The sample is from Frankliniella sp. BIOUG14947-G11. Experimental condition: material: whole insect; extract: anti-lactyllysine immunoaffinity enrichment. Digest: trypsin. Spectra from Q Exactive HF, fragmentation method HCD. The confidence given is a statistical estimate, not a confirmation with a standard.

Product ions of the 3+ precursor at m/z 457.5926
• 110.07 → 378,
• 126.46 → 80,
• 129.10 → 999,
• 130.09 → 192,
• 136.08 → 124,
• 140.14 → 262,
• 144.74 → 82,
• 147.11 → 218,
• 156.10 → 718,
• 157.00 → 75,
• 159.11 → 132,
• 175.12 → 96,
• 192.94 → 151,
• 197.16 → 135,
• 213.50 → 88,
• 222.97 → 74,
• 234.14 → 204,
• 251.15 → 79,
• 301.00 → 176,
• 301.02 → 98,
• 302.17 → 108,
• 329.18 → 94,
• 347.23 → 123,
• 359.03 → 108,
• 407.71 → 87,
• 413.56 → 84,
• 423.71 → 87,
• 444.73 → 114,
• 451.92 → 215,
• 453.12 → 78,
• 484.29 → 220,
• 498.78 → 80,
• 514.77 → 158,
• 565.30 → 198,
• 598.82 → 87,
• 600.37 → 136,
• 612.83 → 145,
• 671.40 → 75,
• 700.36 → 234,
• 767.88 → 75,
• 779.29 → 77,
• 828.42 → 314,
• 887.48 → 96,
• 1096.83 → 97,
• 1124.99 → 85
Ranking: {"KLTK[Lactyl]GASEHISK": "90%"}
Elemental formula: C59H103N17O20; Precursor mass error: -0.4 ppm; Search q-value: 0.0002; Observed mass: 1369.756 Da
Marked peaks: y1 at 147.11, y2 at 234.14, y3 at 347.23, y4 at 484.29, y6 at 700.36, y8 at 828.42, y9^2+ at 514.77, y10^2+ at 565.30, b5 at 600.37, b6 at 671.40, b8 at 887.48, b11^2+ at 612.83, y1-H2O at 129.10, y1-NH3 at 130.09, precursor-NH3^3+ at 451.92, internal-K[Lactyl]GA at 329.18, immonium H at 110.07